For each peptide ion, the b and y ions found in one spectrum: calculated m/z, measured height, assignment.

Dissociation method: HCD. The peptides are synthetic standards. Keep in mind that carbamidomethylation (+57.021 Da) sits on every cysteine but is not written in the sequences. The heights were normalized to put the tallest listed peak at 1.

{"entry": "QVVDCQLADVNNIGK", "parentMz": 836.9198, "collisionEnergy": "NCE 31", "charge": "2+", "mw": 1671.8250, "msms": {"147.113": [1.000, "y1"], "228.134": [0.866, "b2"], "204.134": [0.679, "y2"], "830.437": [0.577, "y8"], "1071.579": [0.491, "y10"], "759.400": [0.489, "y7"], "644.373": [0.462, "y6"], "545.304": [0.409, "y5"], "1346.637": [0.259, "y12"], "943.521": [0.224, "y9"], "327.203": [0.164, "b3"], "602.260": [0.158, "b5"], "442.230": [0.157, "b4"], "1231.610": [0.153, "y11"], "317.218": [0.136, "y3"], "1445.705": [0.094, "y13"], "431.261": [0.076, "y4"], "730.319": [0.065, "b6"], "843.403": [0.051, "b7"], "1526.727": [0.043, "b14"], "914.440": [0.040, "b8"], "1029.467": [0.014, "b9"], "380.203": [0.013, "y7++"]}}

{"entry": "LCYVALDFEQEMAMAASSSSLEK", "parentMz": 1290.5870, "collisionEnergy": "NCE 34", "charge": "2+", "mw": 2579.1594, "msms": {"737.368": [1.000, "y7"], "808.405": [0.718, "y8"], "879.442": [0.500, "y9"], "650.336": [0.463, "y6"], "563.304": [0.291, "y5"], "476.271": [0.226, "y4"], "147.113": [0.210, "y1"]}}

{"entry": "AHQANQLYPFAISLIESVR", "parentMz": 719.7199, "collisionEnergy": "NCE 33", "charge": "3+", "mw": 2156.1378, "msms": {"1231.704": [1.000, "y11"], "803.462": [0.813, "y7"], "926.448": [0.582, "b8"], "763.385": [0.547, "b7"], "987.583": [0.497, "y9"], "916.546": [0.479, "y8"], "650.300": [0.431, "b6"], "603.346": [0.370, "y5"], "175.119": [0.356, "y1"], "716.430": [0.248, "y6"], "1134.652": [0.206, "y10"], "697.888": [0.203, "y12++"], "361.219": [0.194, "y3"], "490.262": [0.190, "y4"], "325.654": [0.148, "b6++"], "522.242": [0.120, "b5"], "337.162": [0.113, "b3"], "209.103": [0.087, "b2"], "1241.606": [0.086, "b11"], "1394.768": [0.077, "y12"], "408.199": [0.073, "b4"], "512.254": [0.072, "b9++"], "382.196": [0.070, "b7++"], "616.356": [0.068, "y11++"], "463.728": [0.042, "b8++"], "261.625": [0.039, "b5++"]}}

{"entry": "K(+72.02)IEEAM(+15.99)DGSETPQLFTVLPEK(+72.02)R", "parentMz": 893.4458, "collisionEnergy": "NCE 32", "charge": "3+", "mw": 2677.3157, "msms": {"601.330": [1.000, "y4"], "914.531": [0.496, "y7"], "375.235": [0.381, "y2"], "714.414": [0.346, "y5"], "1061.599": [0.334, "y8"], "1399.794": [0.149, "y11"], "700.401": [0.134, "y11++"], "1279.536": [0.129, "b11"], "314.207": [0.096, "b2"], "589.748": [0.090, "b10++"], "572.293": [0.089, "b4"], "175.119": [0.067, "y1"], "1617.731": [0.066, "b14"], "813.483": [0.066, "y6"], "453.200": [0.062, "b7++"], "1174.683": [0.047, "y9"], "1178.488": [0.028, "b10"], "962.414": [0.027, "b8"], "1252.609": [0.024, "b21++"], "1049.446": [0.023, "b9"]}}

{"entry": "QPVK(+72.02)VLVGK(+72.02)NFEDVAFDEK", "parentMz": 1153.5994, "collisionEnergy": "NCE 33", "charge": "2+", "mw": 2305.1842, "msms": {"1470.675": [1.000, "y12"], "609.288": [0.643, "y5"], "325.187": [0.611, "b3"], "1682.827": [0.333, "y14"], "538.251": [0.330, "y4"], "1213.537": [0.325, "y10"], "1569.743": [0.312, "y13"], "708.356": [0.278, "y6"], "391.182": [0.241, "y3"], "276.155": [0.236, "y2"], "823.383": [0.213, "y7"], "1099.494": [0.125, "y9"], "147.113": [0.119, "y1"], "952.426": [0.118, "y8"], "1413.653": [0.117, "y11"], "1781.896": [0.055, "y15"], "226.119": [0.014, "b2"]}}

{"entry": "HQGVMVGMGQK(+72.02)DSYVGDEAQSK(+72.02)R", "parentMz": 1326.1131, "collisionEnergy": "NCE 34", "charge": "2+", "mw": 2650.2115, "msms": {"790.405": [1.000, "y6"], "266.125": [0.994, "b2"], "553.255": [0.747, "b5"], "422.215": [0.711, "b4"], "962.454": [0.704, "y8"], "1311.618": [0.675, "y11"], "175.119": [0.592, "y1"], "652.324": [0.337, "b6"], "323.146": [0.324, "b3"], "661.363": [0.311, "y5"], "1999.903": [0.295, "y17"], "1225.582": [0.246, "b11"], "1427.641": [0.234, "b13"], "462.267": [0.229, "y3"], "1061.522": [0.221, "y9"], "1426.645": [0.203, "y12"]}}

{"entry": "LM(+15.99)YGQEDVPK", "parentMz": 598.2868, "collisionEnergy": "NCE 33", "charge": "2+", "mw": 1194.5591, "msms": {"244.166": [1.000, "y2"], "935.447": [0.490, "y8"], "772.384": [0.256, "y7"], "147.113": [0.213, "y1"], "261.127": [0.199, "b2"], "343.234": [0.064, "y3"], "458.261": [0.047, "y4"], "1082.482": [0.044, "y9"], "587.304": [0.043, "y5"], "715.362": [0.032, "y6"], "424.190": [0.027, "b3"], "541.745": [0.027, "y9++"], "853.340": [0.017, "b7"], "952.408": [0.013, "b8"], "481.212": [0.009, "b4"], "609.270": [0.007, "b5"], "738.313": [0.005, "b6"]}}

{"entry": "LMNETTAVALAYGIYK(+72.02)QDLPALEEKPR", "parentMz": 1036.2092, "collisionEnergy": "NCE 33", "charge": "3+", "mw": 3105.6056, "msms": {"939.526": [1.000, "y8"], "1052.610": [0.432, "y9"], "1295.695": [0.371, "y11"], "272.172": [0.331, "y2"], "1167.637": [0.320, "y10"], "1658.875": [0.270, "y13"], "1495.812": [0.258, "y12"], "400.267": [0.213, "y3"], "245.132": [0.198, "b2"], "658.352": [0.195, "y5"], "529.309": [0.177, "y4"], "359.175": [0.168, "b3"], "175.119": [0.147, "y1"], "1828.980": [0.109, "y15"], "771.436": [0.103, "y6"], "842.473": [0.090, "y7"], "488.217": [0.068, "b4"], "470.267": [0.062, "y8++"], "1124.105": [0.059, "y19++"], "1032.044": [0.058, "y17++"], "914.994": [0.057, "y15++"], "996.525": [0.050, "y16++"], "829.941": [0.046, "y13++"], "761.350": [0.042, "b7"], "748.409": [0.039, "y12++"], "1173.639": [0.039, "y20++"], "1992.044": [0.038, "y16"], "931.455": [0.032, "b9"], "860.418": [0.030, "b8"], "1771.959": [0.028, "y14"], "1088.586": [0.028, "y18++"], "589.265": [0.026, "b5"], "1115.577": [0.025, "b11"], "526.809": [0.021, "y9++"], "1209.157": [0.019, "y21++"], "1310.205": [0.018, "y23++"], "886.483": [0.017, "y14++"], "1259.681": [0.016, "y22++"]}}

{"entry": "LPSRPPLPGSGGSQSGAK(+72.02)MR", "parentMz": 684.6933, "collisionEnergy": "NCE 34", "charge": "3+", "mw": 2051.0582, "msms": {"721.366": [1.000, "y6"], "761.467": [0.824, "b7"], "969.994": [0.606, "y19++"], "634.334": [0.570, "y5"], "646.307": [0.425, "y13++"], "921.468": [0.416, "y18++"], "648.383": [0.407, "b6"], "849.425": [0.313, "y7"], "1194.553": [0.252, "y12"], "1291.606": [0.244, "y13"], "1050.500": [0.238, "y10"], "175.119": [0.212, "y1"], "454.277": [0.210, "b4"], "993.478": [0.181, "y9"], "936.457": [0.154, "y8"], "506.276": [0.149, "y3"], "1137.532": [0.143, "y11"], "306.159": [0.140, "y2"], "577.313": [0.120, "y4"], "324.695": [0.111, "b6++"], "799.901": [0.100, "y16++"], "915.541": [0.093, "b9"], "211.144": [0.090, "b2"], "1116.616": [0.082, "b12"], "1059.595": [0.075, "b11"], "1002.573": [0.068, "b10"], "1203.648": [0.064, "b13"], "381.237": [0.054, "b7++"], "551.330": [0.053, "b5"], "877.952": [0.043, "y17++"], "276.169": [0.038, "b5++"], "501.790": [0.035, "b10++"], "558.812": [0.033, "b12++"], "1598.796": [0.033, "y16"], "361.187": [0.029, "y6++"], "289.160": [0.023, "y4++"], "602.328": [0.023, "b13++"], "709.873": [0.019, "b15++"], "429.763": [0.014, "b8++"]}}

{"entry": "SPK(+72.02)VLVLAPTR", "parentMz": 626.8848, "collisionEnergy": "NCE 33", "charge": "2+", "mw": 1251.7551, "msms": {"769.493": [1.000, "y7"], "868.561": [0.643, "y8"], "385.208": [0.581, "b3"], "656.409": [0.416, "y6"], "557.341": [0.382, "y5"], "1068.678": [0.242, "y9"], "484.277": [0.232, "b4"], "444.257": [0.228, "y4"], "583.369": [0.157, "y10++"], "373.219": [0.142, "y3"], "597.361": [0.113, "b5"], "175.119": [0.089, "y1"], "185.092": [0.059, "b2"], "696.429": [0.045, "b6"], "809.513": [0.012, "b7"], "299.184": [0.012, "b5++"], "534.842": [0.009, "y9++"]}}

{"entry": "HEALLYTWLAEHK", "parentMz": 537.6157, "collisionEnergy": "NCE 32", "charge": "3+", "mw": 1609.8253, "msms": {"147.113": [1.000, "y1"], "828.425": [0.852, "b7"], "564.314": [0.708, "b5"], "597.336": [0.506, "y5"], "484.251": [0.497, "y4"], "451.230": [0.488, "b4"], "284.172": [0.431, "y2"], "414.716": [0.393, "b7++"], "783.415": [0.319, "y6"], "267.109": [0.309, "b2"], "338.146": [0.284, "b3"], "727.377": [0.284, "b6"], "884.462": [0.189, "y7"], "672.869": [0.157, "y11++"], "413.214": [0.114, "y3"], "392.211": [0.094, "y6++"], "1014.504": [0.057, "b8"], "664.338": [0.050, "b11++"], "1047.526": [0.050, "y8"], "226.119": [0.036, "b4++"], "442.735": [0.030, "y7++"], "299.171": [0.025, "y5++"], "507.756": [0.023, "b8++"], "580.809": [0.021, "y9++"], "207.111": [0.021, "y3++"], "282.661": [0.018, "b5++"], "737.390": [0.015, "y12++"], "364.192": [0.013, "b6++"], "242.629": [0.007, "y4++"], "732.867": [0.007, "b12++"], "1344.731": [0.004, "y11"], "1127.588": [0.003, "b9"], "1160.610": [0.002, "y9"], "169.577": [0.002, "b3++"], "1327.668": [0.001, "b11"], "599.816": [0.001, "b10++"]}}

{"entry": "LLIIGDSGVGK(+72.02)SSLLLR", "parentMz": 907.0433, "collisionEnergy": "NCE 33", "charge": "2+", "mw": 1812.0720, "msms": {"227.175": [1.000, "b2"], "1360.743": [0.881, "y13"], "945.573": [0.545, "y8"], "1188.695": [0.439, "y11"], "1473.827": [0.376, "y14"], "175.119": [0.319, "y1"], "1101.663": [0.277, "y10"], "340.259": [0.252, "b3"], "1303.722": [0.188, "y12"], "688.435": [0.166, "y6"], "1586.911": [0.140, "y15"], "1044.641": [0.125, "y9"], "401.287": [0.095, "y3"], "601.403": [0.050, "y5"], "288.203": [0.050, "y2"]}}

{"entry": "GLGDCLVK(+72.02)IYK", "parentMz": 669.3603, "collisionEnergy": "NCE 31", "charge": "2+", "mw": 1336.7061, "msms": {"171.113": [1.000, "b2"], "623.376": [0.774, "y4"], "310.176": [0.773, "y2"], "722.445": [0.731, "y5"], "147.113": [0.528, "y1"], "423.260": [0.416, "y3"], "835.529": [0.405, "y6"], "228.134": [0.262, "b3"], "343.161": [0.166, "b4"], "1167.608": [0.138, "y9"], "503.192": [0.121, "b5"], "915.460": [0.077, "b8"], "715.344": [0.042, "b7"], "514.776": [0.034, "b9++"], "616.276": [0.019, "b6"], "1110.586": [0.010, "y8"], "584.308": [0.007, "y9++"], "418.268": [0.006, "y6++"], "361.726": [0.005, "y5++"], "1028.544": [0.004, "b9"], "596.308": [0.003, "b10++"], "498.283": [0.002, "y7++"]}}